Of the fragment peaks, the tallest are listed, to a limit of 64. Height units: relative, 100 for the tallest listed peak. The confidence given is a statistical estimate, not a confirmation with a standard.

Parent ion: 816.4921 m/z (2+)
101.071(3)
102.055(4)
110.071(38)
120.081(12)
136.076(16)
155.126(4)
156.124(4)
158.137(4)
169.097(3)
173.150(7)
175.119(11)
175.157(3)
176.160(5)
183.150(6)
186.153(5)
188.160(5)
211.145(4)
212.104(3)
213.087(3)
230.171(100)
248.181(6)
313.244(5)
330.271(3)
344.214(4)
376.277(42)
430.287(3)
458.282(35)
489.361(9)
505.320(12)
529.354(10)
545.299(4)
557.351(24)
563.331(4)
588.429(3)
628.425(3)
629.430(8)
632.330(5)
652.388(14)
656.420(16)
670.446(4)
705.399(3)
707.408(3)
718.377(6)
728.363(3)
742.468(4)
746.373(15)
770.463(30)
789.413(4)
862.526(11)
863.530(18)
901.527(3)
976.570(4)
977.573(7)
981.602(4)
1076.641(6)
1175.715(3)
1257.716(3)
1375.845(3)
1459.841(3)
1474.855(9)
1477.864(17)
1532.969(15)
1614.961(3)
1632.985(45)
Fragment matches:
102.055 imm(E)
120.081 imm(F)
230.171 whole tag
376.277 y1
430.287 a1
458.282 b1
505.320 y2
529.354 a2
557.351 b2
628.425 a3
652.388 y3
656.420 b3
742.468 a4
770.463 b4
862.526 y5
976.570 y6
Peptide: [+229.1629]-K[+100.0160]VVNPLFEK[+229.1629]
Posterior probability: 90%
Elemental formula: C71[13C]8H128N14[15N]2O20
Theoretical neutral mass: 1630.9700 Da
Error: -0.2 ppm
Intensity explained: 48%
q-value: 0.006
Protein match: Large ribosomal subunit protein eL8 (RPL7A, P62424)
Protein's organism: Homo sapiens
Precursor neutral mass: 1630.970 Da

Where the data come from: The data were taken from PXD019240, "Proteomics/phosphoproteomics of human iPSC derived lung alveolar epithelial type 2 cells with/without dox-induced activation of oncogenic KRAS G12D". The material is from Homo sapiens. Sample details: strain: iPSC line with NKX2-1 GFP and SFTPC tdTomato reporters; material: iPSC-derived alveolar epithelial type 2 cells; genotype: doxycycline-inducible KRAS G12D in AAVS1; extract: whole proteome; tmt mix: doxycycline vs vehicle. The protein sample was treated with trypsin for digestion. Acquisition was done on Q Exactive HF-X. Processing: isotope clusters collapsed and converted to charge 1; other peaks left as measured.